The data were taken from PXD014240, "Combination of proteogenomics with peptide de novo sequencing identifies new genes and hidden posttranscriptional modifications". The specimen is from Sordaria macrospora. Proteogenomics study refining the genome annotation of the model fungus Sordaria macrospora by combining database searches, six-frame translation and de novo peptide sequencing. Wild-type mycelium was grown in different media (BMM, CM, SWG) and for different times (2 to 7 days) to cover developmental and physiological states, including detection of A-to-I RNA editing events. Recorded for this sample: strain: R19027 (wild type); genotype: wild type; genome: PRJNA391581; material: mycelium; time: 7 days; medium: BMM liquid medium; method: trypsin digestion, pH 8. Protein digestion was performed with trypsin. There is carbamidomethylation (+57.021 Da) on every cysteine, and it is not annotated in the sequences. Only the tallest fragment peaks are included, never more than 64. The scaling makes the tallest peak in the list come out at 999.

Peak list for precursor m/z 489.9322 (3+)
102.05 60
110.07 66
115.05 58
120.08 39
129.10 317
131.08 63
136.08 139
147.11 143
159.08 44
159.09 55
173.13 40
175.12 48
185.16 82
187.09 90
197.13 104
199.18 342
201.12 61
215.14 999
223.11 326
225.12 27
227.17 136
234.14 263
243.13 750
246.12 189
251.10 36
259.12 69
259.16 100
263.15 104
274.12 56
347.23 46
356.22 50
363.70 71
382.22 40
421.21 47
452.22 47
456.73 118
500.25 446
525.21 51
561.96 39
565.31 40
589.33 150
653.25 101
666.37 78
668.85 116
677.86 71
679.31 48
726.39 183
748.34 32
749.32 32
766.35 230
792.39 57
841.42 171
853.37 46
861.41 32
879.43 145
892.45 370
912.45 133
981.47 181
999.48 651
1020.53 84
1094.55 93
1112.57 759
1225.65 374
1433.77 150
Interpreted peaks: 147.11: y1 +K, 234.14: y2 +S, 347.23: y3 +I, 589.33: y5 +NQ, 726.39: y6 +H, 363.70: y6 2+, 841.42: y7 +D, 421.21: y7 2+, 912.45: y8 +A, 456.73: y8 2+, 999.48: y9 +S, 500.25: y9 2+, 1112.57: y10 +L, 1225.65: y11 +I, 677.86: y12 2+ +E, 243.13: b2 +LE, 356.22: b3 +I, 129.10: y1-H2O, 981.47: y9-H2O, 1094.55: y10-H2O, 668.85: y12-H2O 2+, 225.12: b2-H2O, 215.14: a2, 131.08: internal SA-CO, 159.08: internal SA, 173.13: internal LS-CO, 199.18: internal IL-CO, 201.12: internal LS, 227.17: internal IL, 110.07: imm H
Suggested sequence: LEILSADHNQISK - very high
Elemental formula: C63H106N18O22 | Error: +1.3 ppm | Explained intensity: 68% | From protein: Adenylate cyclase (sac1, A0A8S8ZWQ3) | Position in protein: 1089-1101 | Neutral mass: 1466.775 Da